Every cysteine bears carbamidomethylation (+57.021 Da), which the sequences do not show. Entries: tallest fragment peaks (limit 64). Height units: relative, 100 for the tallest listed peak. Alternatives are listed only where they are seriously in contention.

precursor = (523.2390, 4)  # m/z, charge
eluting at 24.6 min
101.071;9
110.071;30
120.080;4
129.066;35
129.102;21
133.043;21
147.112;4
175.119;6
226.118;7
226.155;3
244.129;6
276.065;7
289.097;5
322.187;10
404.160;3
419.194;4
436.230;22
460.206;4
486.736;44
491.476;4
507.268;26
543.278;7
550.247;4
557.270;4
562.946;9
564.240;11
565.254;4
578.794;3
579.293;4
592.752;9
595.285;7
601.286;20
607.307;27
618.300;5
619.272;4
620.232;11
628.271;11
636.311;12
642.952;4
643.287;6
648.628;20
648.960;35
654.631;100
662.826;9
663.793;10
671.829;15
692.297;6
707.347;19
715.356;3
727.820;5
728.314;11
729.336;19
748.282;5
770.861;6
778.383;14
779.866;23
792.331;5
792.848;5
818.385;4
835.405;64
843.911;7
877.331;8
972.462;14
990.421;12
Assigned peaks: y1 +R at 175.119 | y2 +F at 322.187 | y3 +N at 436.230 | y4 +A at 507.268 | y5 +E at 636.311 | y6 +A at 707.347 | y7 +A at 778.383 | y8 +G at 835.405 | y9 +H at 972.462 | y9^2+ at 486.736 | y10^2+ +L at 543.278 | y11^2+ +A at 578.794 | y12^2+ +G at 607.307 | y13^2+ +E at 671.829 | y14^2+ +D at 729.336 | y15^2+ +T at 779.866 | y16^2+ +K at 843.911 | y16^3+ at 562.946 | y17^3+ +D at 601.286 | y18^3+ +C at 654.631 | b2 +GA at 129.066 | b3 +C at 289.097 | b8 at 877.331 | b12^2+ at 628.271 | b14^2+ +GA at 692.297 | b15^2+ +A at 727.820 | y5-H2O at 618.300 | y8-NH3 at 818.385 | y13-H2O^2+ at 662.826 | y15-H2O^2+ at 770.861 | a2 at 101.071 | internal-DK at 244.129 | internal-CD at 276.065 | internal-CDK at 404.160 | internal-DKTD at 460.206 | immonium H at 110.071 | immonium F at 120.080 | immonium C(cam) at 133.043 | y11^2+ iso1 at 579.293
Proposed peptides: {"GACDKTDEGALHGAAEANFR": "near certain"}
Precursor error: -0.7 ppm
Precursor neutral mass: 2088.927 Da
Order not fixed by the main ion series: G1-A2

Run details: Recorded for this sample: run type: standard. The technique used to fragment the peptides was HCD. Sample: chemically synthesised peptides.